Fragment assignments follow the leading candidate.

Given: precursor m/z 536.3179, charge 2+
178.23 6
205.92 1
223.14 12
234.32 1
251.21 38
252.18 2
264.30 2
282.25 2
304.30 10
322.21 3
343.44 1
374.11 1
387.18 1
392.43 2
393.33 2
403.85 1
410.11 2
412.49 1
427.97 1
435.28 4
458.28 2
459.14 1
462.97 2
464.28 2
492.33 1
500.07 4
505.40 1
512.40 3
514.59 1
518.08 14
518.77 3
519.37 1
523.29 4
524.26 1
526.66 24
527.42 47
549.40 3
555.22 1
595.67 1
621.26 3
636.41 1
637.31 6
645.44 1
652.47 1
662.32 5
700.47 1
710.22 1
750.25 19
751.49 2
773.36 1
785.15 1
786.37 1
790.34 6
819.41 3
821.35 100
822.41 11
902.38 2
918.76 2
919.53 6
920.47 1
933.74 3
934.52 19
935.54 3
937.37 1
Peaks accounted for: 282.25 y2 +EK[Label:13C(6)], 523.29 y4 +LQ, 637.31 y5 +N, 750.25 y6 +L, 821.35 y7 +A, 934.52 y8 +L, 251.21 b2 +HL, 322.21 b3 +A, 435.28 b4 +L, 549.40 b5 +N, 662.32 b6 +L, 790.34 b7 +Q, 919.53 b8 +E, 304.30 b3-H2O, 223.14 a2, 527.42 parent-H2O 2+, 524.26 y4 isotope, 822.41 y7 isotope, 920.47 b8 isotope, 935.54 y8 isotope
Assignment: HLALNLQEK[Label:13C(6)] [0.99]
Mods: a heavy SILAC label on K9 | Calculated monoisotopic mass: 1070.6180 Da | Intensity explained: 73% | Bond coverage: 8 of 8 | Protein: Structural maintenance of chromosomes protein 1A (Smc1a, Q9CU62) | Location: 726-734 | Neutral mass: 1070.621 Da | Order taken from the database: none

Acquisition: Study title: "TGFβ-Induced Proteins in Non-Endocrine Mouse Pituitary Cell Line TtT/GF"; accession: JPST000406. The material is from Mus musculus. Recorded for this sample: strain: TtT/GF; material: cultured cells; silac mix: vehicle (light) and SB431542 TGFβ receptor I inhibitor (heavy); fraction: fraction 12. Enzyme used for proteolysis: trypsin. Note that the instrument was LTQ Orbitrap. MS2 resolution: low (0.5 m/z tolerance).